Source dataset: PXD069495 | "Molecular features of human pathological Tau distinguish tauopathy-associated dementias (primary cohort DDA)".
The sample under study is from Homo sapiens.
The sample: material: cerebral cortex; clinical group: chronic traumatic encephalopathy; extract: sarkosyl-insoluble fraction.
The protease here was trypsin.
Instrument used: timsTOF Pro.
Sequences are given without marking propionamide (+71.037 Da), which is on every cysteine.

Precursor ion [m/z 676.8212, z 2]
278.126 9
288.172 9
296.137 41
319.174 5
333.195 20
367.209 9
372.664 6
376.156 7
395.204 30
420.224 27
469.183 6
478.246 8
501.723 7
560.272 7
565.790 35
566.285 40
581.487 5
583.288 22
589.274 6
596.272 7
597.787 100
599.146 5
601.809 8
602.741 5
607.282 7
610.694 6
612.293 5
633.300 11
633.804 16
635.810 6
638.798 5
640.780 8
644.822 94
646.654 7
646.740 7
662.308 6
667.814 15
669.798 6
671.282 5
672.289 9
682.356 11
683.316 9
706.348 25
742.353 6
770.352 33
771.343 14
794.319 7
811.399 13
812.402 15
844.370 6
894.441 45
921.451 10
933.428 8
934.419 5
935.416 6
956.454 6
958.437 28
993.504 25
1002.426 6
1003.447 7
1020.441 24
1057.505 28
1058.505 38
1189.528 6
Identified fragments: y2 = 333.195 | y3 = 420.224 | y4 = 583.288 | y5 = 682.356 | y6 = 811.399 | y7 = 958.437 | y8 = 1057.505 | y9(2+) = 597.787 | y10(2+) = 633.300 | b3 = 296.137 | b4 = 395.204 | b6 = 671.282 | b7 = 770.352 | b9 = 1020.441 | y7-CH4SO = 894.441 | y8-CH4SO = 993.504 | y9-CH4SO(2+) = 565.790 | y9-NH3(2+) = 589.274 | b3-H2O = 278.126 | b6-CH4SO = 607.282 | b7-CH4SO = 706.348 | b9-CH4SO = 956.454 | b9-H2O = 1002.426 | b9-H2O(2+) = 501.723 | a4 = 367.209 | a7 = 742.353 | precursor-CH4SO(2+) = 644.822 | precursor-H2O(2+) = 667.814 | int(VM(+15.99)E) = 376.156 | y10(2+)+i = 633.804
Peptide: SAHVM(+15.99)EVYSWK (very high)
Formula: C61H89N15O18S
Calculated mass: 1351.6231 Da
Error: +3.5 ppm
Share of listed intensity explained: 70%
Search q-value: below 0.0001